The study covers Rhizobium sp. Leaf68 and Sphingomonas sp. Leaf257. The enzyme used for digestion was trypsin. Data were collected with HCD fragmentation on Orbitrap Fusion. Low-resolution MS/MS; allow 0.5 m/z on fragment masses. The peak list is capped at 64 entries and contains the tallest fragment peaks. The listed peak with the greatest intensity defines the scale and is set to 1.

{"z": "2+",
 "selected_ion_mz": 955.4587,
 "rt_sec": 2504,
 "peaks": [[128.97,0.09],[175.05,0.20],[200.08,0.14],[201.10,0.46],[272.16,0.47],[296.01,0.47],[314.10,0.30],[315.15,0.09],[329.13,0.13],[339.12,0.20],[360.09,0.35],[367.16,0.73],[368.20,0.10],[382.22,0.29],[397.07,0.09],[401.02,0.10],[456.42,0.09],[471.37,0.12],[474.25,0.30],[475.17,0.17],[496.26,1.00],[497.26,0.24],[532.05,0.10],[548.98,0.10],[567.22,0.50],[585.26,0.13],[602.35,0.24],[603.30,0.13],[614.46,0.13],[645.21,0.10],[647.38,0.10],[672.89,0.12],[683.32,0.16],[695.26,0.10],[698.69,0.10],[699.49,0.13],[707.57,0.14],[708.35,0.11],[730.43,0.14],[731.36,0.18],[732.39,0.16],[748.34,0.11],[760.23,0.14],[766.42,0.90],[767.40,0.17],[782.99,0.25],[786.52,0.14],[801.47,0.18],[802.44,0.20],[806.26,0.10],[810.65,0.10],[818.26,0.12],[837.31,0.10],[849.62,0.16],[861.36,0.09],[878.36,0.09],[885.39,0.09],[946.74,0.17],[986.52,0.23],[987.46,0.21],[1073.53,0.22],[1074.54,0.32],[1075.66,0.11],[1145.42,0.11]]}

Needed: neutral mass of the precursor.
1908.903 Da; that is (m/z − 1.00728) times 2.

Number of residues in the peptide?
19 amino acid residues.

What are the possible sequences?
(-17.03)-QALAEAQAASGQAQQNGQR, high

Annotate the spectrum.
- b5+, 496.26
- b8+, 766.42
- b4+, 367.16
- b6+, 567.22
- b3+, 296.01
- y3+, 360.09
- y4+, 474.25
- y5+, 602.35
- b5+ M+1, 497.26
- y9+, 986.52
- y10+, 1073.53
- y1+, 175.05
- a4+, 339.12
- y7+, 801.47
- b8+ M+1, 767.40
- p-H2O++, 946.74
- y6+, 730.43
- y5-NH3+, 585.26
- y5+ M+1, 603.30
- b8-H2O+, 748.34
- b9+, 837.31
- b7+, 695.26
- b4+ M+1, 368.20